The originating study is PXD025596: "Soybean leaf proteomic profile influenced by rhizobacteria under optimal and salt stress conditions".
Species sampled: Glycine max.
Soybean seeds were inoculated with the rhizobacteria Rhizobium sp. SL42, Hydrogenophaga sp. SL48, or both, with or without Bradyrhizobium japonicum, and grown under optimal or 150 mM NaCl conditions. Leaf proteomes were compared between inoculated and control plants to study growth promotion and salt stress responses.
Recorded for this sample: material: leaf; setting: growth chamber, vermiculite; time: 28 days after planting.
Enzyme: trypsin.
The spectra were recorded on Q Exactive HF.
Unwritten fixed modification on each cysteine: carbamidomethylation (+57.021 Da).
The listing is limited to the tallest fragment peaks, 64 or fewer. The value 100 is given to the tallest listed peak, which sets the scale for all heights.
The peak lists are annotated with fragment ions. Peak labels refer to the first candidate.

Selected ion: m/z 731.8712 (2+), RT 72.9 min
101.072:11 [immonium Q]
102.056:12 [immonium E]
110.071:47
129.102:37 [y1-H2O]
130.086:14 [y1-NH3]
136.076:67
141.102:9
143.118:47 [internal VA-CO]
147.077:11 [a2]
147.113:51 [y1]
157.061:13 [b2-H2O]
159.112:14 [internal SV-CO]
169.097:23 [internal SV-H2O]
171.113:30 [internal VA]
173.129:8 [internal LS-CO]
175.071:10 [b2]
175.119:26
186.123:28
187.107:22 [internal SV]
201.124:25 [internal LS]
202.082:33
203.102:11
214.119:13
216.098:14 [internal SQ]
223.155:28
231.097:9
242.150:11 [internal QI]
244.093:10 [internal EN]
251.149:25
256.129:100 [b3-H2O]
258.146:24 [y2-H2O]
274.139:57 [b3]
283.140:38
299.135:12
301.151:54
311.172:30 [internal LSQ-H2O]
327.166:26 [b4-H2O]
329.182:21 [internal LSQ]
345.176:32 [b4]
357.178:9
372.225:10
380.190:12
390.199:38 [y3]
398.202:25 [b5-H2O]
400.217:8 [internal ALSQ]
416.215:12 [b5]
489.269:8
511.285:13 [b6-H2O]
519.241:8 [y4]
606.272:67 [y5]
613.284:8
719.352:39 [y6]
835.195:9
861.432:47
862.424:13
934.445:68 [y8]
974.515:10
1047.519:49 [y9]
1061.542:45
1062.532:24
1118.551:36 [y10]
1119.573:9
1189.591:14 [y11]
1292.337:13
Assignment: SSVAALSQISENEK 0.99
Formula: C60H103N17O25; Calculated mass: 1461.7311 Da; Error: -2.2 ppm; Share of listed intensity explained: 63%; Neutral mass: 1461.728 Da